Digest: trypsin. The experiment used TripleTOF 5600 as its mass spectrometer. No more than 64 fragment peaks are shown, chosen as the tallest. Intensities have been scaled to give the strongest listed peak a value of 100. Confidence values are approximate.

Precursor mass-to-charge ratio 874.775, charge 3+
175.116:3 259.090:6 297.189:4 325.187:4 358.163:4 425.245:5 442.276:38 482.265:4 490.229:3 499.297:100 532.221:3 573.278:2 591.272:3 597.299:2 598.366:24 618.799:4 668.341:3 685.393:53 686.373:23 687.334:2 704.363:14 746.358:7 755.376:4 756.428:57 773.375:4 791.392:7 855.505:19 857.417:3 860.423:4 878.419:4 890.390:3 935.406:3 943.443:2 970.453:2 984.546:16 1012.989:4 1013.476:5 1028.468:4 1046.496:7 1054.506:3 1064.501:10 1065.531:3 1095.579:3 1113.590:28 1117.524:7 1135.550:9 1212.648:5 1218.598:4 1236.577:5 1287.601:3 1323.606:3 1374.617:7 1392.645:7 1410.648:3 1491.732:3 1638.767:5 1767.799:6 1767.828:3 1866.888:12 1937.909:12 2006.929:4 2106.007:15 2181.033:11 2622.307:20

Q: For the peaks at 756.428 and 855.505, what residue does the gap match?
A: For a gap of 99.077, the match is valine (V), with residue mass 99.068.

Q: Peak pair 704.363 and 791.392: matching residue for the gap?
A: Delta = 87.029; match: serine (S) (residue mass 87.032).

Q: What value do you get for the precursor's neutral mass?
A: Computed: 2621.303 Da. Method: (m/z − 1.00728) × 3.

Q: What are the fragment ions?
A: 499.30 y5+, 756.43 y8+, 685.39 y7+, 442.28 y4+, 1113.59 y11+, 598.37 y6+, 2622.31 parent+, 855.51 y9+, 984.55 y10+, 2106.01 b21-H2O+, 704.36 b7+, 1866.89 b18+, 1937.91 b19+, 2181.03 b22+, 1064.50 b10+, 1135.55 b11+, 1046.50 b10-H2O+, 1117.52 b11-H2O+, 1392.65 b14-H2O+, 791.39 b8+, 1767.80 b17+, 259.09 internal EE, 1212.65 y12+, 425.25 y4-NH3+, 1638.77 b16+, 1236.58 b12+, 482.27 y5-NH3+, 773.38 b8-H2O+, 1218.60 b12-H2O+, 325.19 b4-H2O+, 860.42 b9-H2O+, 878.42 b9+, 2006.93 b20-H2O+, 1410.65 b14+, 1323.61 b13+, 175.12 y1+, 490.23 b5+, 1491.73 b15-H2O+, 591.27 b6+, 1095.58 y11-H2O+, 573.28 b6-H2O+

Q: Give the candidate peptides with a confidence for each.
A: {"AGTIM[Oxidation]TLSSWATSSVEEVASVGPGIR": 0.99}

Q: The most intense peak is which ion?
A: m/z 499.297, ion y5+, the last 5 residues (GPGIR), charge 1+.